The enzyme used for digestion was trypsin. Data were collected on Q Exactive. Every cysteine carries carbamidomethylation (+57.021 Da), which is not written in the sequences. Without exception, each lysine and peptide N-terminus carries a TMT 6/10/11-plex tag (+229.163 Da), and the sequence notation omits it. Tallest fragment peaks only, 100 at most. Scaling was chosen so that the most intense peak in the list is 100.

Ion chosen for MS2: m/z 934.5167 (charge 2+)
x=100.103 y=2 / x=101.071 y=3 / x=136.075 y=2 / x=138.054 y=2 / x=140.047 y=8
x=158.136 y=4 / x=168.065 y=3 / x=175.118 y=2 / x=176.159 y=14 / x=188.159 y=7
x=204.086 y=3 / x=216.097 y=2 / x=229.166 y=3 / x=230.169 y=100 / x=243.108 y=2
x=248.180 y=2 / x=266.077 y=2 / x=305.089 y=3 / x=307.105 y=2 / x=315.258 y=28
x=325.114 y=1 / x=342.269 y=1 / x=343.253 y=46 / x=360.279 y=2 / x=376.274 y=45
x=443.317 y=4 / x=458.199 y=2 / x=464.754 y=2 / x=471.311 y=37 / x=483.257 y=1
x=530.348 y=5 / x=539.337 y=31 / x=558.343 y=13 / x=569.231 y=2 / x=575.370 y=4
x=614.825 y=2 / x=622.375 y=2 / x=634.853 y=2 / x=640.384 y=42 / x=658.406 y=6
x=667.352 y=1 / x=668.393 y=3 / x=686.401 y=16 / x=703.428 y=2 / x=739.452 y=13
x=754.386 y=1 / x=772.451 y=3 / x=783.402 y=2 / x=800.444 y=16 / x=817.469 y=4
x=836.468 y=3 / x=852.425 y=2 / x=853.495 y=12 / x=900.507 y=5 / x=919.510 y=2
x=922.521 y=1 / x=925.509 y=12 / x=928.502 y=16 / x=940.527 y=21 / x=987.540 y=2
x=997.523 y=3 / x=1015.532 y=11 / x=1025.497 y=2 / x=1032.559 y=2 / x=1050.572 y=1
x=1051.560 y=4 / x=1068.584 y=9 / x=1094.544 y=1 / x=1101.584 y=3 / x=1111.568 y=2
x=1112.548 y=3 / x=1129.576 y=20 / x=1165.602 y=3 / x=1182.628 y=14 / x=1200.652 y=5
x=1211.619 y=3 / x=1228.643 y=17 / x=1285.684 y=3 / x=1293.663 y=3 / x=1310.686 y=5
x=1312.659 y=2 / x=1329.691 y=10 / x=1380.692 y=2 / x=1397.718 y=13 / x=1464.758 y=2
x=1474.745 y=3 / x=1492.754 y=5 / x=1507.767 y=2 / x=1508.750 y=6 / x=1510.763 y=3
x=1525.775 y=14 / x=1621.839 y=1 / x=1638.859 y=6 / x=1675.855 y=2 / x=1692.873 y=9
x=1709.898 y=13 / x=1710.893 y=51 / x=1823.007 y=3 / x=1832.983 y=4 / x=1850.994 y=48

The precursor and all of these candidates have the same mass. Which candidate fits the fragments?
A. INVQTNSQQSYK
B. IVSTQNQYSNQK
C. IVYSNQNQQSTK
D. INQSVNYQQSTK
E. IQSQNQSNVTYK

E

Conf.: 0.99
Peak identities: 101.071: imm(Q), 136.075: imm(Y), 216.097: internal QS, 230.169: cleaved tag, 243.108: internal QN, 315.258: a1, 343.253: b1, 376.274: y1, 443.317: a2, 458.199: internal QSQN, 471.311: b2, 530.348: a3, 539.337: y2, 558.343: b3, 622.375: y3-H2O, 640.384: y3, 658.406: a4, 668.393: b4-H2O, 686.401: b4, 739.452: y4, 754.386: y11-H2O++, 772.451: a5, 800.444: b5, 836.468: y5-NH3, 853.495: y5, 900.507: a6, 922.521: y6-H2O, 925.509: parent-H2O++, 928.502: b6, 940.527: y6, 987.540: a7, 997.523: b7-H2O, 1015.532: b7, 1050.572: y7-H2O, 1051.560: y7-NH3, 1068.584: y7, 1101.584: a8, 1111.568: b8-H2O, 1112.548: b8-NH3, 1129.576: b8, 1165.602: y8-NH3, 1182.628: y8, 1200.652: a9, 1211.619: b9-NH3, 1228.643: b9, 1293.663: y9-NH3, 1310.686: y9, 1312.659: b10-NH3, 1329.691: b10, 1380.692: y10-NH3, 1397.718: y10, 1464.758: a11, 1474.745: b11-H2O, 1492.754: b11, 1507.767: y11-H2O, 1508.750: y11-NH3, 1525.775: y11